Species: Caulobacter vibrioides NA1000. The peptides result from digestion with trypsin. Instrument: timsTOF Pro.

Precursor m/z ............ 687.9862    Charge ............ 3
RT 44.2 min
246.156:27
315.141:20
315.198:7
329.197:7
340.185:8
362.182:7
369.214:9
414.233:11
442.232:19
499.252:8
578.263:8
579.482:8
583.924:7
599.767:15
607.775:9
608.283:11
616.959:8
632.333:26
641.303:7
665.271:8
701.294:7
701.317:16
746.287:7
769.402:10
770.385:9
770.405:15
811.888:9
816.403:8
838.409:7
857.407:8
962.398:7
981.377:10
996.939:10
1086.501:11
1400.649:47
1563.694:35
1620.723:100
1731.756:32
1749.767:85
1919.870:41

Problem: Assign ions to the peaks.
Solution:
| m/z | ion |
|---|---|
| 246.156 | y2 |
| 632.333 | y6 |
| 769.402 | y7 |
| 1086.501 | y10 |
| 607.775 | y11^2 |
| 1400.649 | y12 |
| 1563.694 | y13 |
| 1620.723 | y14 |
| 1749.767 | y15 |
| 1919.870 | y17 |
| 442.232 | b5 |
| 499.252 | b6 |
| 1731.756 | y15-H2O |
| 414.233 | a5 |

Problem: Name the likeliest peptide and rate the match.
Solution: AAGLEGYWQDAMHSLADAR
Conf.: 0.99

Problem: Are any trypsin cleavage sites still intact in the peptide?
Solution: Missed cleavages: none.

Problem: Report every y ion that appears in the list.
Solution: y2, y6, y7, y10, y11, y12, y13, y14, y15 and y17.